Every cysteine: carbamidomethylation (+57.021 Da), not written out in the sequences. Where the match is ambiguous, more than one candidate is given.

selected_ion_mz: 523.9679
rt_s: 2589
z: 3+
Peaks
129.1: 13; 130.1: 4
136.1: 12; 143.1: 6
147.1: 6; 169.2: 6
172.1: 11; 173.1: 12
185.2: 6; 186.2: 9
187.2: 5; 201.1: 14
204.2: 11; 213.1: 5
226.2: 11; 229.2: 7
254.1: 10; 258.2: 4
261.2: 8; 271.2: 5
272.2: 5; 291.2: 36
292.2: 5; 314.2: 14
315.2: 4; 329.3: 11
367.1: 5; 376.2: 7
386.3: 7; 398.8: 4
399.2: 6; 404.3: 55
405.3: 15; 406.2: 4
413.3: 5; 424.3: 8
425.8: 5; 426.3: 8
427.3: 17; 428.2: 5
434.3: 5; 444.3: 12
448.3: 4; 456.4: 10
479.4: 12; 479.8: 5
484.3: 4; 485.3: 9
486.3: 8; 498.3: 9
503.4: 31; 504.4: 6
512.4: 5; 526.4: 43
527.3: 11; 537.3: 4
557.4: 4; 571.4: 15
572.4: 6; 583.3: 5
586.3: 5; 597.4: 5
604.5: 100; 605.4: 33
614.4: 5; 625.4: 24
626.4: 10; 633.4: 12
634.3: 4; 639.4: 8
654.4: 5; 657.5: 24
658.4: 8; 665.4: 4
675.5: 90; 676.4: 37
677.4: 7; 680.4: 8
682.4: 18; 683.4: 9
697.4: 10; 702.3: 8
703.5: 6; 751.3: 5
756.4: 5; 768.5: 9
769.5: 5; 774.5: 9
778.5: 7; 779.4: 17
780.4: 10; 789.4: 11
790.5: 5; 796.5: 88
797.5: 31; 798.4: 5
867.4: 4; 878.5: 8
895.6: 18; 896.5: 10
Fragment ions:
y1 +K	147.1
y2 +G	204.2
y3 +S	291.2
y4 +L	404.3
y5 +V	503.4
y6 +T	604.5
y7 +A	675.5
y8 +V	774.5
b4	413.3
b5 +L	526.4
b6 +V	625.4
b7 +G	682.4
b8 +N	796.5
b8(2+)	398.8
b9 +V	895.6
b9(2+)	448.3
y2-H2O	186.2
y4-H2O	386.3
y7-H2O	657.5
b8-H2O	778.5
a2	169.2
a5	498.3
y4 iso1	405.3
y5 iso1	504.4
b5 iso1	527.3
y6 iso1	605.4
b6 iso1	626.4
y7 iso1	676.4
b7 iso1	683.4
b8 iso1	797.5
b9 iso1	896.5
Best match: VPTDLVGNVATVLSGK
Confidence: very high
Mass error: +2.9 ppm; Intensity explained: 60%; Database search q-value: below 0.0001; Species: Nitrosopumilus maritimus; Measured neutral mass: 1568.882 Da

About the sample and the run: The biological material was derived from Nitrosopumilus maritimus SCM1. Sample details: strain: SCM1; material: whole cells; medium: trace metal clean medium with 1 mM ammonia. enzyme=trypsin. The mass spectrometer was Orbitrap Fusion. MS2 resolution: low (0.5 m/z tolerance).